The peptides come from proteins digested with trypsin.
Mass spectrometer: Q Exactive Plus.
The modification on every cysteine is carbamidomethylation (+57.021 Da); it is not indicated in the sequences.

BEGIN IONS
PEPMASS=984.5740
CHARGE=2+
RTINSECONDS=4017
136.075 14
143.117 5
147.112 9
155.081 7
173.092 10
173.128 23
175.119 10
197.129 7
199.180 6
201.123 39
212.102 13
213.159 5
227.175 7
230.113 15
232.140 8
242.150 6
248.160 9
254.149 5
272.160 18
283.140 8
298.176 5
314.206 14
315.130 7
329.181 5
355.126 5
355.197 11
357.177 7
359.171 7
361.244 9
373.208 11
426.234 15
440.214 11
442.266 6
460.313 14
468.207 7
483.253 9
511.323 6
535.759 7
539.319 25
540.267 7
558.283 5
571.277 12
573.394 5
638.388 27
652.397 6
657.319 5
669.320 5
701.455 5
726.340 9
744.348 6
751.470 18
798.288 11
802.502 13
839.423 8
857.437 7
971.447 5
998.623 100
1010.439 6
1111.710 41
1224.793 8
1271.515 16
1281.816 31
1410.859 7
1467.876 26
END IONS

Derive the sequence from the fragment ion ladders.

From precursor m/z 984.5740 and charge 2+, the neutral mass comes to 1967.133 Da.

For the y series, read from the C-terminus and start from water plus a proton (19.018):
y1 147.112: +128.094 = K
y2 248.160: +101.048 = T
y3 361.244: +113.084 = L/I
y4 460.313: +99.069 = V
y5 573.394: +113.081 = L/I
y6 701.455: +128.061 = Q
y7 802.502: +101.047 = T
y9 998.623: +196.121 = possibly P + V
y10 1111.710: +113.087 = L/I
y11 1224.793: +113.083 = L/I
y12 1281.816: +57.023 = G
y13 1410.859: +129.043 = E
y14 1467.876: +57.017 = G
Last y -> MH+ (whole peptide): 500.26 = an unresolved gap

Stepping through the b ions from the N-terminus, beginning from a proton (1.007):
b2 201.123: +200.116 = possibly L/I + S, or T + V
b3 272.160: +71.037 = A
b4 373.208: +101.048 = T
b6 558.283: +185.075 = possibly A + N, or G + Q
b(n) 744.348: +186.065 = possibly W, or A + D, or E + G
b(n) 857.437: +113.089 = L/I

Joining the ladders at b 373.208 and y 1467.876: 128.06 = Q

What the steps support is {200.116}ATQGEGLL{196.121}TQLVLTK; they leave the rest open. Any L could be I.

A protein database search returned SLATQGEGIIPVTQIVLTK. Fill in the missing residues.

- SL: calculated 200.116, observed 200.116
- PV: calculated 196.121, observed 196.121
Its calculated mass is 1967.130 Da, and the precursor gives 1967.133.

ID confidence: secure, 99%
Peak labels:
- y(9), 998.623
- y(10), 1111.710
- b(2), 201.123
- y(12), 1281.816
- int(PVTQIV), 638.388
- y(14), 1467.876
- int(PVTQI), 539.319
- a(2), 173.128
- b(3), 272.160
- int(PVTQ), 426.234
- int(TQ), 230.113
- y(4), 460.313
- int(VLT), 314.206
- int(TQ-H2O), 212.102
- y(7), 802.502
- b(4)-H2O, 355.197
- b(4), 373.208
- int(AT), 173.092
- y(3), 361.244
- b(8)-H2O, 726.340
- y(1), 147.112
- y(2), 248.160
- b(5)-H2O, 483.253
- b(9)-H2O, 839.423
- y(11), 1224.793
- y(13), 1410.859
- b(9), 857.437
- int(GEGI), 357.177
- int(QGE), 315.130
- int(II), 227.175
- int(PV), 197.129
- int(AT-H2O), 155.081
- int(II-CO), 199.180
- b(8), 744.348
- int(QI), 242.150
- int(VTQI), 442.266
- b(7)-H2O, 669.320
- int(VTQ), 329.181
- b(3)-H2O, 254.149
- int(IV), 213.159
- y(6), 701.455
- int(PVT), 298.176
- y(5), 573.394
- b(6), 558.283